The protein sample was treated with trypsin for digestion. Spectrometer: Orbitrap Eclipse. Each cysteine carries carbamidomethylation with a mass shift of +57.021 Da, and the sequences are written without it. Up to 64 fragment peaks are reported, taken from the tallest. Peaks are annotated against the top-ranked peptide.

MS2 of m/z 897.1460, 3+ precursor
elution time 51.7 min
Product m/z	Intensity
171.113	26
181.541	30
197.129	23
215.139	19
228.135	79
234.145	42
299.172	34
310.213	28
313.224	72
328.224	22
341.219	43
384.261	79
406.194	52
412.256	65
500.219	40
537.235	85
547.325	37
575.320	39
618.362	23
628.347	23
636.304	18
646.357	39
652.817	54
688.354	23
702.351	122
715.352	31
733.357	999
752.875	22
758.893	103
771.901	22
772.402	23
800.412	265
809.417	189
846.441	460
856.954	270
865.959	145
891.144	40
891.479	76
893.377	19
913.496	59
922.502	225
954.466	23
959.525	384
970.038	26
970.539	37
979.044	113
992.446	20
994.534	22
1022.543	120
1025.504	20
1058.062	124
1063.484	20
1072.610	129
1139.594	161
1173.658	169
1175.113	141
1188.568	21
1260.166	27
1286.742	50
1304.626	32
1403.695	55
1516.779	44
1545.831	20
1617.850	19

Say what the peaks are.
234.145 -> y2 +SK | 406.194 -> y4 +GD | 537.235 -> y5 +M | 636.304 -> y6 +V | 733.357 -> y7 +P | 846.441 -> y8 +L | 959.525 -> y9 +L | 1072.610 -> y10 +L | 1173.658 -> y11 +T | 1286.742 -> y12 +L | 1022.543 -> y19(2+) | 1058.062 -> y20(2+) +A | 1139.594 -> y21(2+) +Y | 1175.113 -> y22(2+) +A | 1260.166 -> y24(2+) +GL | 171.113 -> b2 +GL | 228.135 -> b3 +G | 341.219 -> b4 +L | 412.256 -> b5 +A | 575.320 -> b6 +Y | 646.357 -> b7 +A | 1304.626 -> b13 | 652.817 -> b13(2+) | 1403.695 -> b14 +V | 702.351 -> b14(2+) | 1516.779 -> b15 +L | 758.893 -> b15(2+) | 809.417 -> b16(2+) +T | 865.959 -> b17(2+) +L | 922.502 -> b18(2+) +L | 979.044 -> b19(2+) +L | 715.352 -> y7-18 | 628.347 -> b7-18 | 772.402 -> b9-18 | 800.412 -> b16-18(2+) | 856.954 -> b17-18(2+) | 913.496 -> b18-18(2+) | 970.038 -> b19-18(2+) | 970.539 -> b19-17(2+) | 313.224 -> a4 | 384.261 -> a5 | 547.325 -> a6 | 618.362 -> a7 | 891.144 -> prec-18(3+) | 891.479 -> prec-17(3+) | 197.129 -> int PV | 215.139 -> int LT | 310.213 -> int LPV | 328.224 -> int LTL | 500.219 -> int PVMGD

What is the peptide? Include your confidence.
GLGLAYAGSNREDVLTLLLPVMGDSK (confidence 0.99)

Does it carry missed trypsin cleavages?
The number of missed sites is 1: after R11.

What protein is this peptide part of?
26S proteasome non-ATPase regulatory subunit 2 (PSMD2, Q13200), residues 484 to 509.

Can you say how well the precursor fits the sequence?
m/z calculated: 897.1458. Resulting error: +0.2 ppm.

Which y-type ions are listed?
y2, y4, y5, y6, y7, y8, y9, y10, y11, y12, y19, y20, y21, y22 and y24.